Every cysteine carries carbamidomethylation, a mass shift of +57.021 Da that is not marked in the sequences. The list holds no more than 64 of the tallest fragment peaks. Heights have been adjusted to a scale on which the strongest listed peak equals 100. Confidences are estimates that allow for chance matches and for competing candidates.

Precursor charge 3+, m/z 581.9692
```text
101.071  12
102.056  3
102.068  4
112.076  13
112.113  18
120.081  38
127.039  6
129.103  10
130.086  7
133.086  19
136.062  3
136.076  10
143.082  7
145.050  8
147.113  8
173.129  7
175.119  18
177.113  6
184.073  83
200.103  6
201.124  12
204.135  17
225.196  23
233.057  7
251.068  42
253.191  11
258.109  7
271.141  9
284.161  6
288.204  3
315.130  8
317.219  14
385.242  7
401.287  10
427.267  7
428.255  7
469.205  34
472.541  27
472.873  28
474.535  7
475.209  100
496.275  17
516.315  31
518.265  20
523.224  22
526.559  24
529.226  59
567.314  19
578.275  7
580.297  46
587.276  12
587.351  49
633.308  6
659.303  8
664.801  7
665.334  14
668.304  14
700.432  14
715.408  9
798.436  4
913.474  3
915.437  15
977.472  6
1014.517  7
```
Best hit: [Delta:H(2)C(2)]-ILDQAVTDM[Oxidation]QADLIR 85%
Modifications: an acetaldehyde adduct on the N-terminus and oxidation on M9 | Monoisotopic mass: 1742.8873 Da | Backbone bonds with an ion: 10 of 14 | Protein match: Membrane-associated 30 kDa chloroplastic (D9Q98_001461, A0A9D4U1Y9) | Order not fixed by the main ion series: I1-L2, D3-Q4, V6-T7, D8-M9
Interpreted peaks:
y5: 587.35
y10-H2O(2+): 580.30
y4: 516.32
a2: 225.20
b5: 567.31
y1: 175.12
a1: 112.11
b4: 496.28
immonium Q: 101.07
b2: 253.19
y3: 401.29
y6: 715.41
internal DQA: 315.13
y9-CH4SO: 1014.52
y8: 977.47
y8-CH4SO: 913.47
y2: 288.20

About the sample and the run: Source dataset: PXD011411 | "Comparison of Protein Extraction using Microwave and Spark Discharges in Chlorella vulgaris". Material from Chlorella vulgaris was analysed. The study compares protein extraction from the green alga Chlorella vulgaris by classical microwave treatment and by a self-developed spark discharge (plasma), and looks at protein modifications to judge which method is gentler. Proteins were recovered from the supernatant and the pellet, processed either directly after treatment or after 2 h incubation on ice. Conditions of this sample: material: whole cells; treatment: spark discharge; extract: pellet; time: directly processed. Digestion of the proteins employed trypsin. The spectra come from Q Exactive, and fragmentation was by HCD.